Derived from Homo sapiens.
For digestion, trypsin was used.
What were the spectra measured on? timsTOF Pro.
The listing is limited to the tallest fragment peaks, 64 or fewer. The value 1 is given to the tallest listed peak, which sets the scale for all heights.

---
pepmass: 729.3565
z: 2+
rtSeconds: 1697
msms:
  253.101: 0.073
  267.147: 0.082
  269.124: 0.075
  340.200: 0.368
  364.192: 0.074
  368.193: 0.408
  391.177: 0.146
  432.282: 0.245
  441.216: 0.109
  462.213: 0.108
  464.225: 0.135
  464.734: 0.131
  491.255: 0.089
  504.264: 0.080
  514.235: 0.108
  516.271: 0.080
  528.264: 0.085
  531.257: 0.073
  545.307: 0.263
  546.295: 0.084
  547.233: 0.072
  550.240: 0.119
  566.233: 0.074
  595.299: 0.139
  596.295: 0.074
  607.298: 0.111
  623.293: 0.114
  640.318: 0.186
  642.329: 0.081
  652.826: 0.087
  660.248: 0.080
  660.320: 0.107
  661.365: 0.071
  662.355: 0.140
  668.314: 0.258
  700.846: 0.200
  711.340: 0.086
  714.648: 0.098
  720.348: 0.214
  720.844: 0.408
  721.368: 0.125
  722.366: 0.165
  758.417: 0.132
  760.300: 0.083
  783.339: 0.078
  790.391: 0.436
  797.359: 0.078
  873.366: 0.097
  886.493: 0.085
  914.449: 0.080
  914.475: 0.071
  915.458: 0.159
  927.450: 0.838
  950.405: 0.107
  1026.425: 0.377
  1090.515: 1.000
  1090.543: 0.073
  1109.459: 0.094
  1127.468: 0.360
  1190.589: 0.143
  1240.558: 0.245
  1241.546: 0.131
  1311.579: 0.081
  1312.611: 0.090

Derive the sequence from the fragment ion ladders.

With m/z 729.3565 and charge 2+, the precursor has a neutral mass of 1456.698 Da.

With water plus a proton (19.018) as the starting point, the y ladder from the C-terminus reads:
y? 432.282: +413.264 = residues not identified by this step
y? 790.391: +358.109 = residues not identified by this step
y? 927.450: +137.059 = H
y? 1090.515: +163.065 = Y
Final y -> MH+: 367.19 = residues not identified by this step

The b ions, taken from the N-terminus, build up from a proton (1.007):
b? 269.124: +268.117 = a gap that could be H + M
b? 368.193: +99.069 = V
b? 531.257: +163.064 = Y
b? 668.314: +137.057 = H
b? 797.359: +129.045 = E
b? 1026.425: +229.066 = a gap that could be D + N
b? 1127.468: +101.043 = T
b? 1240.558: +113.090 = L/I
b? 1311.579: +71.021 = A
What is left from the last b ion to MH+ less water: 128.12 = K

So far the sequence reads {268.117}VYHE{229.066}TLAK, with masses in place of the unread parts. Mass does not tell L from I, so L stands for either.

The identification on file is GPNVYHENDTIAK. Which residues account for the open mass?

- GPN: calculated 268.117, observed 268.117
- ND: calculated 229.070, observed 229.066
The whole peptide comes to 1456.695 Da, against 1456.698 measured.

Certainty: 0.99
Matched peaks: 432.282 is y4, 790.391 is y7, 927.450 is y8, 464.225 is y8²⁺, 1090.515 is y9, 595.299 is y10²⁺, 700.846 is y12²⁺, 269.124 is b3, 368.193 is b4, 531.257 is b5, 668.314 is b6, 797.359 is b7, 1026.425 is b9, 1127.468 is b10, 1240.558 is b11, 1311.579 is b12, 514.235 is b5-NH3, 1109.459 is b10-H2O, 340.200 is a4, 640.318 is a6, 720.348 is precursor-H2O²⁺, 720.844 is precursor-NH3²⁺